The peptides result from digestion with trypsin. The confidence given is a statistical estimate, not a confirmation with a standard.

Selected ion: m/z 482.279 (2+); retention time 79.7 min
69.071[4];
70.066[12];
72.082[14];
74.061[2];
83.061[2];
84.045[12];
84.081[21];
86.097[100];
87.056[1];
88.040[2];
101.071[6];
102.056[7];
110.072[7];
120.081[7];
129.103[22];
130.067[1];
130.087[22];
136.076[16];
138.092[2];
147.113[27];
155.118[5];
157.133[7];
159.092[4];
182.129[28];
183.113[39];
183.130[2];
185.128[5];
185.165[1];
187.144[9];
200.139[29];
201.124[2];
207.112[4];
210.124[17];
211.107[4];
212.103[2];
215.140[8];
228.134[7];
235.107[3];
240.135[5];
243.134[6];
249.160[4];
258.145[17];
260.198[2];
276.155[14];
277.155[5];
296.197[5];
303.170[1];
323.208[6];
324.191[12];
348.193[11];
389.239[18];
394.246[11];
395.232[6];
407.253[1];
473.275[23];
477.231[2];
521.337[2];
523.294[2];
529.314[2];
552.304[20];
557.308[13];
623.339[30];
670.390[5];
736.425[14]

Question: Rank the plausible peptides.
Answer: QVIAYLEK - high, 99%

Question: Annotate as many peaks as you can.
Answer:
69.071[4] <?>;
70.066[12] <?>;
72.082[14] <Imm-V>;
74.061[2] <?>;
83.061[2] <?>;
84.045[12] <Imm-E-H2O>;
84.081[21] <Imm-K-NH3>;
86.097[100] <Imm-L/I>;
87.056[1] <?>;
88.040[2] <?>;
101.071[6] <a1>;
102.056[7] <Imm-E>;
110.072[7] <?>;
120.081[7] <?>;
129.103[22] <y1-H2O>;
130.067[1] <?>;
130.087[22] <y1-NH3>;
136.076[16] <Imm-Y>;
138.092[2] <?>;
147.113[27] <y1>;
155.118[5] <?>;
157.133[7] <int IA-CO>;
159.092[4] <?>;
182.129[28] <?>;
183.113[39] <?>;
183.130[2] <?>;
185.128[5] <int IA>;
185.165[1] <?>;
187.144[9] <?>;
200.139[29] <a2>;
201.124[2] <?>;
207.112[4] <int AY-CO>;
210.124[17] <b2-H2O>;
211.107[4] <b2-NH3>;
212.103[2] <?>;
215.140[8] <int LE-CO>;
228.134[7] <b2>;
235.107[3] <int AY>;
240.135[5] <?>;
243.134[6] <int LE>;
249.160[4] <int YL-CO>;
258.145[17] <y2-H2O>;
260.198[2] <?>;
276.155[14] <y2>;
277.155[5] <int YL>;
296.197[5] <?>;
303.170[1] <y5-H2O++>;
323.208[6] <b3-H2O>;
324.191[12] <b3-NH3>;
348.193[11] <int IAY>;
389.239[18] <y3>;
394.246[11] <b4-H2O>;
395.232[6] <b4-NH3>;
407.253[1] <?>;
473.275[23] <p-H2O++>;
477.231[2] <int AYLE>;
521.337[2] <?>;
523.294[2] <?>;
529.314[2] <?>;
552.304[20] <y4>;
557.308[13] <b5-H2O>;
623.339[30] <y5>;
670.390[5] <b6-H2O>;
736.425[14] <y6>

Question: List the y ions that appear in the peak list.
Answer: y1, y2, y3, y4, y5 and y6.

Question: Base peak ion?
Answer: The ion Imm-L/I accounts for m/z 86.097: the immonium ion of leucine or isoleucine.

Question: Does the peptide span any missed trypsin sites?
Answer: No missed sites.

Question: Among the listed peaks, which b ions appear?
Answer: b2.